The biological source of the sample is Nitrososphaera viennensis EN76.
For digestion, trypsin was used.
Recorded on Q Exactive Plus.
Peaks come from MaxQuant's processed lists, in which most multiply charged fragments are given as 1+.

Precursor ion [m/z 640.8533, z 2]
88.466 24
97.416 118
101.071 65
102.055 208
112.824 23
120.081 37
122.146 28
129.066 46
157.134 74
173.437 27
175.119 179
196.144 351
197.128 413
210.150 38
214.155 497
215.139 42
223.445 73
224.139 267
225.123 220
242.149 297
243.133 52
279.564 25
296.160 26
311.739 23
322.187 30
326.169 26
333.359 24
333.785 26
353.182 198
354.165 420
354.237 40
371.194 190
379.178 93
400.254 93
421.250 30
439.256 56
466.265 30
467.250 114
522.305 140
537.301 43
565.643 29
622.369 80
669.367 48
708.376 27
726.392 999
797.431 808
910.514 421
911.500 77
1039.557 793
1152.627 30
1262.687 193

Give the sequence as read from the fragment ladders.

The neutral mass of the precursor (m/z 640.8533, 2+) is 1279.692 Da.

Series: y; read from: C-terminus; start: water plus a proton (19.018):
y1 175.119: +156.101 = R
y2 322.187: +147.068 = F
y3 421.250: +99.063 = V
y4 522.305: +101.055 = T
y5 669.367: +147.062 = F
y6 726.392: +57.025 = G
y7 797.431: +71.039 = A
y8 910.514: +113.083 = L/I
y9 1039.557: +129.043 = E
y10 1152.627: +113.070 = L/I
Going from the last y ion to the whole peptide (MH+): 128.07 = Q

b ladder, read from the N-terminal end, beginning with a proton (1.007):
b2 242.149: +241.142 = possibly L/I + Q
b3 371.194: +129.045 = E

The spectrum is assigned to QLELAGFTVFR, calculated mass 1279.692 Da. These steps cannot tell L from I.

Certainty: 0.99
What each peak is: 726.392 [y_6], 797.431 [y_7], 1039.557 [y_9], 214.155 [a_2], 910.514 [y_8], 354.165 [b_3-NH3], 242.149 [b_2], 224.139 [b_2-H2O], 225.123 [b_2-NH3], 102.055 [imm E], 353.182 [b_3-H2O], 371.194 [b_3], 175.119 [y_1], 522.305 [y_4], 467.250 [b_4-NH3], 101.071 [a_1], 243.133 [LE internal], 669.367 [y_5], 129.066 [AG internal], 537.301 [b_5-H2O], 215.139 [LE-CO internal], 120.081 [imm F], 1152.627 [y_10], 322.187 [y_2], 421.250 [y_3], 466.265 [b_4-H2O], 708.376 [y_6-H2O]